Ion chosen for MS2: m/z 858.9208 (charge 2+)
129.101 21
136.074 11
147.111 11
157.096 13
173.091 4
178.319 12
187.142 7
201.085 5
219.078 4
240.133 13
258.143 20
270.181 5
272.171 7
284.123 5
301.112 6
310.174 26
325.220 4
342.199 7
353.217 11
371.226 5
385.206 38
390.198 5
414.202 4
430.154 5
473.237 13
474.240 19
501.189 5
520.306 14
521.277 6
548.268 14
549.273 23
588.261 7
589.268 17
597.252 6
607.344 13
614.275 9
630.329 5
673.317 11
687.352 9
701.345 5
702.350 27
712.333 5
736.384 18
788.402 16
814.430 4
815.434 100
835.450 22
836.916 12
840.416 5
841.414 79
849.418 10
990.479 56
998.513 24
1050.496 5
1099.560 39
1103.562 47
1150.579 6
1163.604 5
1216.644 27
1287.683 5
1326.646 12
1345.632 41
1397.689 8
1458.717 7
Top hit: AENDALIMATGATWPR [99%]
PTMs: none
Chemical formula: C74H117N21O24S
Share of listed intensity explained: 21%
Cleavages seen: 9 of 15
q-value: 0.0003
Order not fixed by the main ion series: A1-E2, N3-D4, M8-A9, A12-W14, P15-R16
Marked peaks: {"a2": 173.091, "b2": 201.085, "y2": 272.171, "int NDA": 301.112, "b4": 430.154, "b5": 501.189, "b6-NH3": 597.252, "b6": 614.275, "y5": 630.329, "y6": 687.352, "y7": 788.402, "y9": 990.479, "y10": 1103.562, "y11": 1216.644, "y12": 1287.683}

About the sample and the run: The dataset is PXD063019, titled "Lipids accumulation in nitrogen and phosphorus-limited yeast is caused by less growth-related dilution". Species in the dataset: Yarrowia lipolytica and Rhodotorula toruloides. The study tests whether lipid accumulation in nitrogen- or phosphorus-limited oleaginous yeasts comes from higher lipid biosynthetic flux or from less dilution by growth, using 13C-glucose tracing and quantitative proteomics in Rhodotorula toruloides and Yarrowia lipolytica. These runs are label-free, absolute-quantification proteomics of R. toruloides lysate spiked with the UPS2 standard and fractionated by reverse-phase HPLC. Sample conditions: strain: IFO0880; material: cells; method: label-free data-dependent acquisition, Orbitrap Fusion Lumos. Digestion of the proteins employed trypsin. Fragmentation used: HCD.